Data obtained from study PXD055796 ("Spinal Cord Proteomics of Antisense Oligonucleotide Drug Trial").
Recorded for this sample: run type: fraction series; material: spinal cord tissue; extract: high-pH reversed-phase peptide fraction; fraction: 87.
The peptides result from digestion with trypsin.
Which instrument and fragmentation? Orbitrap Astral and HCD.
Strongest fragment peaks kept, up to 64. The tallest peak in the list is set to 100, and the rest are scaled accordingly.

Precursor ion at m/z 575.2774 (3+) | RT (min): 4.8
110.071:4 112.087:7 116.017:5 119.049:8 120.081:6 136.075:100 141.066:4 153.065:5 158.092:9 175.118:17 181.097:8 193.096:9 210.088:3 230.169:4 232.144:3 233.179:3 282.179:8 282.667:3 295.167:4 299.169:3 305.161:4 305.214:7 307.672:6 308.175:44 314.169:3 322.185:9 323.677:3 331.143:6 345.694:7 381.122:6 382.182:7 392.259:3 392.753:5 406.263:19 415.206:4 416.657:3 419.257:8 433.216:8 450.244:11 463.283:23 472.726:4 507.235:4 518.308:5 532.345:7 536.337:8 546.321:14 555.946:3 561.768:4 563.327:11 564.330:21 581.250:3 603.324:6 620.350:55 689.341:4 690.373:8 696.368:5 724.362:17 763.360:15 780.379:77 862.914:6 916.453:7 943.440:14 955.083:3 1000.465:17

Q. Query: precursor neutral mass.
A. A neutral mass of 1722.810 Da follows from (m/z − 1.00728) × 3.

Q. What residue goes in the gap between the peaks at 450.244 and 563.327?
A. Observed 113.083, residue mass 113.084, matched to leucine or isoleucine (L/I).

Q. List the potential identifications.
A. (tmtpro)-TGTC(cam)GYC(cam)GLQFR (firm)

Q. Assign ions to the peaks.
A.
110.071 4 ?
112.087 7 imm(R-NH3)
116.017 5 ?
119.049 8 ?
120.081 6 imm(F)
136.075 100 imm(Y)
141.066 4 ?
153.065 5 ?
158.092 9 y1-NH3+
175.118 17 y1+
181.097 8 ?
193.096 9 ?
210.088 3 ?
230.169 4 ?
232.144 3 ?
233.179 3 ?
282.179 8 ?
282.667 3 ?
295.167 4 ?
299.169 3 int. GLQ
305.161 4 y2-NH3+
305.214 7 whole tag
307.672 6 ?
308.175 44 ?
314.169 3 ?
322.185 9 y2+
323.677 3 ?
331.143 6 int. C(cam)GL
345.694 7 ?
381.122 6 int. C(cam)GY
382.182 7 y6-NH3++
392.259 3 ?
392.753 5 ?
406.263 19 b1+
415.206 4 ?
416.657 3 ?
419.257 8 ?
433.216 8 y3-NH3+
450.244 11 y3+
463.283 23 b2+
472.726 4 ?
507.235 4 ?
518.308 5 ?
532.345 7 ?
536.337 8 a3+
546.321 14 b3-H2O+
555.946 3 ?
561.768 4 ?
563.327 11 y4+
564.330 21 b3+
581.250 3 ?
603.324 6 y5-NH3+
620.350 55 y5+
689.341 4 ?
690.373 8 ?
696.368 5 a4+
724.362 17 b4+
763.360 15 b5-H2O+
780.379 77 y6+
862.914 6 ?
916.453 7 ?
943.440 14 y7+
955.083 3 ?
1000.465 17 y8+

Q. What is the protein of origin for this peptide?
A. NADH dehydrogenase [ubiquinone] iron-sulfur protein 6, mitochondrial (NDUFS6, O75380), residues 109 to 120.